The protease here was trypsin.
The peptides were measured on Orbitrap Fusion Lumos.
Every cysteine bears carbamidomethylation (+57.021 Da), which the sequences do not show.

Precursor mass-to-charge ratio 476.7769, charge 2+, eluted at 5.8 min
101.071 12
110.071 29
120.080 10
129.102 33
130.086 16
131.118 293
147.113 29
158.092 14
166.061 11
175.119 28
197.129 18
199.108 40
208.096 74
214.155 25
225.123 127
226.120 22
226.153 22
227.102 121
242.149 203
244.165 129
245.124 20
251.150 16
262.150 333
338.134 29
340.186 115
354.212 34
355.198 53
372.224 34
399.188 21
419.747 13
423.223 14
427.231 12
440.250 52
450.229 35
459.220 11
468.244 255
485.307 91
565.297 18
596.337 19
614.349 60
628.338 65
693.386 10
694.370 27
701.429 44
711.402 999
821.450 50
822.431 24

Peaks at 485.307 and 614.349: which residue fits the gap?
The distance between the peaks is 129.042, which fits the residue mass of glutamate (E), 129.043.

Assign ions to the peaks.
y(1) 147.11; y(2) 244.17; y(3) 372.22; y(4) 485.31; y(5) 614.35; y(6) 711.40; b(2) 242.15; b(4) 468.24; y(1)-H2O 129.10; y(1)-NH3 130.09; y(2)-H2O 226.15; y(3)-H2O 354.21; y(3)-NH3 355.20; y(5)-H2O 596.34; y(6)-H2O 693.39; y(6)-NH3 694.37; y(7)-H2O 821.45; y(7)-NH3 822.43; b(2)-NH3 225.12; b(4)-H2O 450.23; a(2) 214.16; a(4) 440.25; PE-CO internal 199.11; QP internal 226.12; PE internal 227.10; PEL internal 340.19; PELQP internal 565.30; Imm-Q 101.07

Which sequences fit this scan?
- LQPELQPK: 0.99

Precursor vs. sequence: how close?
m/z calculated: 476.7767. Resulting error: +0.3 ppm.